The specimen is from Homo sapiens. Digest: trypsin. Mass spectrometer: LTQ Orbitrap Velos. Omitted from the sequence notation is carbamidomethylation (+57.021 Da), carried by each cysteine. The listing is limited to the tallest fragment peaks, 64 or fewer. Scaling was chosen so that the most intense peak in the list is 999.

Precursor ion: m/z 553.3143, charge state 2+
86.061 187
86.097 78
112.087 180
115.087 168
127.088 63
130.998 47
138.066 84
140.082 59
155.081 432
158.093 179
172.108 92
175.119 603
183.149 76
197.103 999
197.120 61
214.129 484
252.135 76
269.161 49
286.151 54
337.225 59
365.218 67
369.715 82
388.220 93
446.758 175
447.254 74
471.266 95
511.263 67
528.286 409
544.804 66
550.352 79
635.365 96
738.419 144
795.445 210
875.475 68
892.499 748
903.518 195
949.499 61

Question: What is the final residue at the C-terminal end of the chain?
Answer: Arginine, written R.

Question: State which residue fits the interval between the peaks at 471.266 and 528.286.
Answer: Difference 57.020, in line with glycine (G) (residue mass 57.021).

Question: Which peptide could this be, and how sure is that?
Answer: GRPGPIGPAGAR (firm)

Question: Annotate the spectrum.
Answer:
86.10 → immonium L/I
112.09 → immonium R-NH3
127.09 → int(PG-CO)
155.08 → int(PG)
158.09 → y1-NH3
175.12 → y1
197.10 → b2-NH3
214.13 → b2
252.14 → int(PGP)
286.15 → y3-NH3
365.22 → int(PGPI)
369.72 → y8 2+
471.27 → y5
511.26 → y6-NH3
528.29 → y6
544.80 → parent-NH3 2+
635.37 → b7
738.42 → y8
795.45 → y9
875.48 → y10-NH3
892.50 → y10

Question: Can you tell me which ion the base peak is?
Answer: At m/z 197.103 the ion is b2-NH3, which denotes the first 2 residues (GR), charge 1+ after loss of ammonia.

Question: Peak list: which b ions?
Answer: b2 and b7.

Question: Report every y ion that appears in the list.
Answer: y1, y5, y6, y8, y9 and y10.

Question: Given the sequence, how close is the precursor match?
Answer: The m/z should be 553.3149 in theory, so the error is -1.1 ppm.